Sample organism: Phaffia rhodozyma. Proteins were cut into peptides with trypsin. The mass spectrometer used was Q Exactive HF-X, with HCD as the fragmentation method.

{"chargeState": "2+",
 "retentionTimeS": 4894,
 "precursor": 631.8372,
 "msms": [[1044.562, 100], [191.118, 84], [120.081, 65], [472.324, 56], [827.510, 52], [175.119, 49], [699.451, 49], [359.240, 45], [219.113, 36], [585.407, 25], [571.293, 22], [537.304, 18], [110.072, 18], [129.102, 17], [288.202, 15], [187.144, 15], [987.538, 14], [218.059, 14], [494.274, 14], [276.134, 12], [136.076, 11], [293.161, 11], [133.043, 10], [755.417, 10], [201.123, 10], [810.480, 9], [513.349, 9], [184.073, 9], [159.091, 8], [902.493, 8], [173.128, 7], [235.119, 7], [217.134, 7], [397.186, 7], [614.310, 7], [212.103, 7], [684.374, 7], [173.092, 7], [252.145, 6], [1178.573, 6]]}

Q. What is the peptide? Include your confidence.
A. AFGC(cam)QNILALR (99%)

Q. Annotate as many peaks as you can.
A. 175.119: y1, 288.202: y2, 359.240: y3, 472.324: y4, 585.407: y5, 699.451: y6, 827.510: y7, 987.538: y8, 494.274: y8 2+, 1044.562: y9, 219.113: b2, 276.134: b3, 810.480: y7-NH3, 191.118: a2, 218.059: internal GC(cam), 120.081: imm. F, 133.043: imm. C(cam)

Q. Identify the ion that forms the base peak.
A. The signal at m/z 1044.562 is annotated y9: the last 9 residues (GCQNILALR), charge 1+.

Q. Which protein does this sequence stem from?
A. Methylenetetrahydrofolate reductase (A0A0F7SQL2), residues 100 to 110.

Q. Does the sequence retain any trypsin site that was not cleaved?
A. There are none.